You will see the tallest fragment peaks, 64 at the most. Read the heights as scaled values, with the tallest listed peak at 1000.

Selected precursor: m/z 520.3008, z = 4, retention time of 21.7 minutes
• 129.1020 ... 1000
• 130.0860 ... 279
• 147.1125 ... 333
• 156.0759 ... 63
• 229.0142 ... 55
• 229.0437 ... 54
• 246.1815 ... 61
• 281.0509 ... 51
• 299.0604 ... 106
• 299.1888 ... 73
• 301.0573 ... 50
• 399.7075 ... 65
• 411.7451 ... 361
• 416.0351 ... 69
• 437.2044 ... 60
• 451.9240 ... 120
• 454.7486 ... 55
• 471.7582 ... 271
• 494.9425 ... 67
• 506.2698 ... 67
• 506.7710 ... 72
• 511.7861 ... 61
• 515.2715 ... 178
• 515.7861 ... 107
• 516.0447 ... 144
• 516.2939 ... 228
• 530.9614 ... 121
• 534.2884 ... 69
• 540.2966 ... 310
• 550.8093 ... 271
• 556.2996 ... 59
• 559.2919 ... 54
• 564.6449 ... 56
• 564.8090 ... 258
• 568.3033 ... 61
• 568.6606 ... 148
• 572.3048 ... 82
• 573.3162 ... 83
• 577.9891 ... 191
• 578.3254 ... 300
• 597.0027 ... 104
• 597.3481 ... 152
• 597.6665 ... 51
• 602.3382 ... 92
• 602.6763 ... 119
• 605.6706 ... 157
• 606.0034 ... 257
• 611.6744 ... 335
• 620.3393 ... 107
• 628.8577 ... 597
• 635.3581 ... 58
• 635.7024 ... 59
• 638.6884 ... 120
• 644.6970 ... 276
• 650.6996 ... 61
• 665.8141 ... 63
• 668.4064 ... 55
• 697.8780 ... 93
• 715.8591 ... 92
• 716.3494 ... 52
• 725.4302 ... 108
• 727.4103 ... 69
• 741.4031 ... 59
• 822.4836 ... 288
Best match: KRAVSREDSVKPGAHLTVK (99%)
Chemical formula: C89H156N30O27
Calculated monoisotopic mass: 2077.1756 Da
Matched intensity: 64%
Bonds covered: 12 of 18
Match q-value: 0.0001
Organism: Homo sapiens
Order not shown by the fragments: R2-D8
Ion assignments:
• 129.1020 ... 1000 "y_1-H2O"
• 130.0860 ... 279 "y_1-NH3"
• 147.1125 ... 333 "y_1"
• 156.0759 ... 63 "none"
• 229.0142 ... 55 "none"
• 229.0437 ... 54 "none"
• 246.1815 ... 61 "y_2"
• 281.0509 ... 51 "none"
• 299.0604 ... 106 "none"
• 299.1888 ... 73 "y_5²⁺"
• 301.0573 ... 50 "none"
• 399.7075 ... 65 "none"
• 411.7451 ... 361 "y_8²⁺"
• 416.0351 ... 69 "none"
• 437.2044 ... 60 "none"
• 451.9240 ... 120 "b_12³⁺"
• 454.7486 ... 55 "none"
• 471.7582 ... 271 "b_8²⁺"
• 494.9425 ... 67 "none"
• 506.2698 ... 67 "b_9-H2O²⁺"
• 506.7710 ... 72 "b_9-H2O²⁺ iso1"
• 511.7861 ... 61 "none"
• 515.2715 ... 178 "b_9²⁺"
• 515.7861 ... 107 "none"
• 516.0447 ... 144 "precursor-NH3⁴⁺"
• 516.2939 ... 228 "precursor-NH3⁴⁺ iso1"
• 530.9614 ... 121 "none"
• 534.2884 ... 69 "none"
• 540.2966 ... 310 "b_15³⁺"
• 550.8093 ... 271 "none"
• 556.2996 ... 59 "b_10-NH3²⁺"
• 559.2919 ... 54 "none"
• 564.6449 ... 56 "none"
• 564.8090 ... 258 "b_10²⁺"
• 568.3033 ... 61 "none"
• 568.6606 ... 148 "none"
• 572.3048 ... 82 "none"
• 573.3162 ... 83 "none"
• 577.9891 ... 191 "b_16³⁺"
• 578.3254 ... 300 "b_16³⁺ iso1"
• 597.0027 ... 104 "none"
• 597.3481 ... 152 "none"
• 597.6665 ... 51 "none"
• 602.3382 ... 92 "none"
• 602.6763 ... 119 "none"
• 605.6706 ... 157 "none"
• 606.0034 ... 257 "none"
• 611.6744 ... 335 "b_17³⁺"
• 620.3393 ... 107 "b_11-NH3²⁺"
• 628.8577 ... 597 "b_11²⁺"
• 635.3581 ... 58 "none"
• 635.7024 ... 59 "none"
• 638.6884 ... 120 "none"
• 644.6970 ... 276 "b_18³⁺"
• 650.6996 ... 61 "y_18³⁺"
• 665.8141 ... 63 "none"
• 668.4064 ... 55 "y_6"
• 697.8780 ... 93 "none"
• 715.8591 ... 92 "none"
• 716.3494 ... 52 "none"
• 725.4302 ... 108 "y_7"
• 727.4103 ... 69 "none"
• 741.4031 ... 59 "none"
• 822.4836 ... 288 "y_8"

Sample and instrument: Sample source (organism): Homo sapiens. The peptides result from digestion with Lys-N. Instrument used: Orbitrap Eclipse. Fragmentation used: HCD.